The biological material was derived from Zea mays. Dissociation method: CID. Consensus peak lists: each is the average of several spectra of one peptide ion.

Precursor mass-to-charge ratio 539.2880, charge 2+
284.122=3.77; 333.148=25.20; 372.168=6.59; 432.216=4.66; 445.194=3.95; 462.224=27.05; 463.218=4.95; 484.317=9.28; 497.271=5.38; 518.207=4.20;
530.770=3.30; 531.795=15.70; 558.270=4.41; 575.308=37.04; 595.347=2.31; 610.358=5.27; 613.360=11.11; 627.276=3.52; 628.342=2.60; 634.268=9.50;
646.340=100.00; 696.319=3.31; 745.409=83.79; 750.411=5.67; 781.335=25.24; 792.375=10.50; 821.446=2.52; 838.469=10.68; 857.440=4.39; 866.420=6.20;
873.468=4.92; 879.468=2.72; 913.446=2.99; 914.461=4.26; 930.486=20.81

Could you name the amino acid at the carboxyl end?
R (arginine).

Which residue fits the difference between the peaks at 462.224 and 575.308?
The gap equals 113.084 and corresponds to leucine or isoleucine (L/I), which has a residue mass of 113.084.

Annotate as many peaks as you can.
462.22 = y4+; 575.31 = y5+; 646.34 = y6+; 745.41 = y7+; 873.47 = y8+; 930.49 = y9+; 333.15 = b3+; 432.22 = b4+; 445.19 = y4-NH3+; 558.27 = y5-NH3+; 628.34 = y6-H2O+; 913.45 = y9-NH3+; 530.77 = p-NH3++

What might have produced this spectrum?
FGQVALSEAR
Probability: 0.99
Other candidates: n/a

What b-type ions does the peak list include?
b3 and b4.

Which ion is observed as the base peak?
m/z 646.340: y6+, the last 6 residues (ALSEAR), charge 1+.

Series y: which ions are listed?
y4, y5, y6, y7, y8 and y9.

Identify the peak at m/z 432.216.
m/z 432.216 is labelled b4+, which refers to the first 4 residues (FGQV), charge 1+.